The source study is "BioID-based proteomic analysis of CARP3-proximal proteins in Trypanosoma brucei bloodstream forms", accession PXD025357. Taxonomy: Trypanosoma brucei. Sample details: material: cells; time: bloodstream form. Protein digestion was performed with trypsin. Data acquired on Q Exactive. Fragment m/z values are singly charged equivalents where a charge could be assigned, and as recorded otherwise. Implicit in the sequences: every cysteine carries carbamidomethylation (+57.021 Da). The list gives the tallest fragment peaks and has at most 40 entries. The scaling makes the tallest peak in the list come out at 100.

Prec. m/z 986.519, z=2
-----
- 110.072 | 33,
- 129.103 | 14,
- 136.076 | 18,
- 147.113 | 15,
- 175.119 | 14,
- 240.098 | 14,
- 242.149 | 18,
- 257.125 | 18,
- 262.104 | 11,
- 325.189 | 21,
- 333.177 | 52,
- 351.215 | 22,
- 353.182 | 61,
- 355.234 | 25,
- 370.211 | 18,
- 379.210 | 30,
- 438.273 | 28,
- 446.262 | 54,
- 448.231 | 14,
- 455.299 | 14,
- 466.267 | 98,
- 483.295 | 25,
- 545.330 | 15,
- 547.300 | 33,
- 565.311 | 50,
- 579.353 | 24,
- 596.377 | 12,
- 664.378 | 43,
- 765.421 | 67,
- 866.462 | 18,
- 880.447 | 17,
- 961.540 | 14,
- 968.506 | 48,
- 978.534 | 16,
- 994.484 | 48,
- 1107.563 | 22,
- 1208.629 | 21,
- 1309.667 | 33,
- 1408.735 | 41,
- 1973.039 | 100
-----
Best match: LGAHSVVTTLGGNGYVIGEK (confidence 0.90)
Modified residues: none | Source protein: Ribokinase (Tb11.03.0090, Q387E8) | Residues: 237-256 | Protein's organism: Trypanosoma brucei | Neutral mass: 1971.023 Da | Order taken from the database: L1-A3, S5-V6, L10-G12, N13-Y15, G18-E19
Marked peaks:
y1	147.113
y3	333.177
y4	446.262
y5	545.330
b3	242.149
b4	379.210
b6	565.311
b7	664.378
b8	765.421
b9	866.462
b12^2	547.300
y1-18	129.103
b5-18	448.231
b10-18	961.540
a4	351.215
Imm-H	110.072
Imm-Y	136.076